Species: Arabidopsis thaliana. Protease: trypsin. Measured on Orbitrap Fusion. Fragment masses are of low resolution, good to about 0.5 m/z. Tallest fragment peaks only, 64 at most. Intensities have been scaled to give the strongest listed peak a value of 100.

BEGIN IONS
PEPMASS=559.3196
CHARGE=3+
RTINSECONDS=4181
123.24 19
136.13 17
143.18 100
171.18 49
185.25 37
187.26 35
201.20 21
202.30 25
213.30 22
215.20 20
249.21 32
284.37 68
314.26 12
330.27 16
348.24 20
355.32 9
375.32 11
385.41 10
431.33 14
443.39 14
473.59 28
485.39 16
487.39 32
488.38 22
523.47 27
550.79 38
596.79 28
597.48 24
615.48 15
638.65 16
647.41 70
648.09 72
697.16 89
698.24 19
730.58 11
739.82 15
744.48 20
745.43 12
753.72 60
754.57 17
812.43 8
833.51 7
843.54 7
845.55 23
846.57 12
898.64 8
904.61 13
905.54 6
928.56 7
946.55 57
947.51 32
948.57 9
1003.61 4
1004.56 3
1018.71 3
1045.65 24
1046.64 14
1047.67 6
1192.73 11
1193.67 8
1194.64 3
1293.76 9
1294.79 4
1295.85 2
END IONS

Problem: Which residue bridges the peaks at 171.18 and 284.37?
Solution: gap=113.19; residue=leucine or isoleucine (L/I); residue mass=113.08

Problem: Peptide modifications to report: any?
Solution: No modifications to list.

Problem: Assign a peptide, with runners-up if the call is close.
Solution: GLLVTFVTTEKPWGK
Confidence: high

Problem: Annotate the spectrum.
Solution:
  143.18 a2
  171.18 b2
  284.37 b3
  355.32 a4
  487.39 y4
  523.47 y9 2+
  596.79 y10 2+
  615.48 y5
  638.65 y11-H2O 2+
  647.41 y11 2+
  697.16 y12 2+
  730.58 b7
  744.48 y6
  745.43 y6 isotope
  753.72 y13 2+
  845.55 y7
  846.57 y7 isotope
  928.56 y8-H2O
  946.55 y8
  947.51 y8 isotope
  1045.65 y9
  1046.64 y9 isotope
  1192.73 y10
  1193.67 y10 isotope
  1293.76 y11
  1294.79 y11 isotope

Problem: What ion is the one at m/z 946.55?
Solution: m/z 946.55 is due to y8, that is, the last 8 residues (TTEKPWGK), charge 1+.

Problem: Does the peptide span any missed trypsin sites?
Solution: No.